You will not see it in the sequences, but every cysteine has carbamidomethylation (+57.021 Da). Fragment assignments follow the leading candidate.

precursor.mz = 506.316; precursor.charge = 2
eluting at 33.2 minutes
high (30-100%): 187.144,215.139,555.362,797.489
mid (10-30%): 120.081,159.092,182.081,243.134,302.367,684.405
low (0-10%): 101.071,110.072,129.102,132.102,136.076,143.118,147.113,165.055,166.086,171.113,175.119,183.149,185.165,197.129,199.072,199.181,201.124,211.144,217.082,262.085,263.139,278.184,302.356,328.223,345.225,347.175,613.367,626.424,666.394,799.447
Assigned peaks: y1 +R = 175.119, y3 +LG = 345.225, y5 +PI = 555.362, y5^2 = 278.184, y6 +E = 684.405, y7 +I = 797.489, b2 +TI = 215.139, b3 +I = 328.223, y6-H2O = 666.394, b2-H2O = 197.129, a2 = 187.144, LG-CO internal = 143.118, LG internal = 171.113, PI-CO internal = 183.149, PI internal = 211.144, IE internal = 243.134
Best candidate: TIIEPILGR 99%
Modified residues: none
Molecular formula: C46H82N12O13
Monoisotopic mass: 1010.6124 Da
Share of listed intensity explained: 72%
Cleavages seen: 5 of 8
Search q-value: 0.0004

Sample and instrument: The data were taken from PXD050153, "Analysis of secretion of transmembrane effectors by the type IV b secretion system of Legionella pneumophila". Species of origin: Legionella pneumophila. Cleaved with trypsin. Run on Q Exactive, fragmented with HCD.